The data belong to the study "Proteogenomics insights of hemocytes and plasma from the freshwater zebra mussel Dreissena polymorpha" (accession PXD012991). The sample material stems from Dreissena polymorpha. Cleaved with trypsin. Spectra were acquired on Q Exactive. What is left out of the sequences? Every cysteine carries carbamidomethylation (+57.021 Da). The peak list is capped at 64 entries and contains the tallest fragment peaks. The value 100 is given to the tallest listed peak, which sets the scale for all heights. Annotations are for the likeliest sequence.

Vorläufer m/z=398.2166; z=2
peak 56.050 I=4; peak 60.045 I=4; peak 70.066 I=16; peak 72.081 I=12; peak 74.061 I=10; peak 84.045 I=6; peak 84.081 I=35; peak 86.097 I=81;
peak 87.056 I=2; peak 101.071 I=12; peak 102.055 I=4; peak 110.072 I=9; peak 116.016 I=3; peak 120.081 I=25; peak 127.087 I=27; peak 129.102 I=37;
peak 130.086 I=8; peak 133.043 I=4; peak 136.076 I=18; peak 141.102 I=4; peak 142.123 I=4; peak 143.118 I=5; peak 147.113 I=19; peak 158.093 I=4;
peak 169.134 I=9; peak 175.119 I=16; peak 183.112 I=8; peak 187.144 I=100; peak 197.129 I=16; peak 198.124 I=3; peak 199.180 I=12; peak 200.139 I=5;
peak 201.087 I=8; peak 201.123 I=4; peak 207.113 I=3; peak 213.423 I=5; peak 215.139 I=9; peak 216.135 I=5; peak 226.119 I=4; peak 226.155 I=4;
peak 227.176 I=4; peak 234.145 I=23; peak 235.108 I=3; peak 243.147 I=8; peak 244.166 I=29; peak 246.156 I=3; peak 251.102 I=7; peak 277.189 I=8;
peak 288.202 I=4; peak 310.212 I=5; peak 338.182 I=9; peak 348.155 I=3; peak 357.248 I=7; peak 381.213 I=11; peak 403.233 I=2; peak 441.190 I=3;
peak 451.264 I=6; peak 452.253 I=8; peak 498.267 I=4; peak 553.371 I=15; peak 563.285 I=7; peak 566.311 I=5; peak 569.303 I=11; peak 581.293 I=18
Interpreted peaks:
147.113,y1+ +K
234.145,y2+ +S
381.213,y3+ +F
452.253,y4+ +A
581.293,y5+ +E
215.139,b2+ +TI
129.102,y1-H2O+
130.086,y1-NH3+
216.135,y2-H2O+
563.285,y5-H2O+
197.129,b2-H2O+
74.061,a1+
187.144,a2+
201.087,internal EA
207.113,internal FS-CO
235.108,internal FS
348.155,internal EAF
60.045,immonium S
84.045,immonium E-H2O
84.081,immonium K-NH3
86.097,immonium L/I
102.055,immonium E
120.081,immonium F
Best hit: TIEAFSK
Match probability: 99%
Chemical formula: C36H58N8O12; Precursor error: +1.5 ppm; Explained intensity: 58%; Bond coverage: 5 of 6; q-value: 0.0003; Source protein: Thioredoxin domain-containing protein (DPMN_183120, A0A9D4DIH0); Protein positions: 116-122; Observed mass: 794.419 Da